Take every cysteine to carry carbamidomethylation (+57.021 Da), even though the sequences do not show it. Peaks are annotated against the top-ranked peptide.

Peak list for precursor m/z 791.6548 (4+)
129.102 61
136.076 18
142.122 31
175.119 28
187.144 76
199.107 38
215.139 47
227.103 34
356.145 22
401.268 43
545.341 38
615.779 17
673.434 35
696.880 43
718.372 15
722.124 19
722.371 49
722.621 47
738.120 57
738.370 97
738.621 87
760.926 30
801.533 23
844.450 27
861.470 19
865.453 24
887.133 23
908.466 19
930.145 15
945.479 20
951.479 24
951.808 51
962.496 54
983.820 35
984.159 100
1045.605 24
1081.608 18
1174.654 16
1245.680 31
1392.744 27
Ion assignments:
175.119  y1 +R
545.341  y4 +LKE
673.434  y5 +K
801.533  y6 +K
401.268  y6++
1045.605  y8 +ED
1174.654  y9 +E
1245.680  y10 +A
1392.744  y11 +F
696.880  y11++
760.926  y12++ +K
865.453  y21+++
908.466  y22+++ +E
951.479  y23+++ +E
983.820  y24+++ +P
738.120  y24++++
215.139  b2 +LT
187.144  a2
356.145  internal PEE
738.370  y24++++ iso1
738.621  y24++++ iso2
951.808  y23+++ iso1
984.159  y24+++ iso1
Putative IDs:
1) LTPEEIERM(+15.99)VNDAEKFAEEDKKLKER [99%]
Formula: C135H223N37O48S
Calculated mass: 3162.5867 Da
Error: +1.1 ppm
Backbone bonds with an ion: 13 of 25
Precursor neutral mass: 3162.590 Da
Stretches of unproven order: L1-T2, I6-E14, E19-D20, L23-E25

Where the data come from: Species of origin: Homo sapiens. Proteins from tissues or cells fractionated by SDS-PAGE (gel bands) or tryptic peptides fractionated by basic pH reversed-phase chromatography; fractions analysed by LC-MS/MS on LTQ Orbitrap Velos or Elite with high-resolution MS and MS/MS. The digestion used trypsin. Fragmentation | HCD.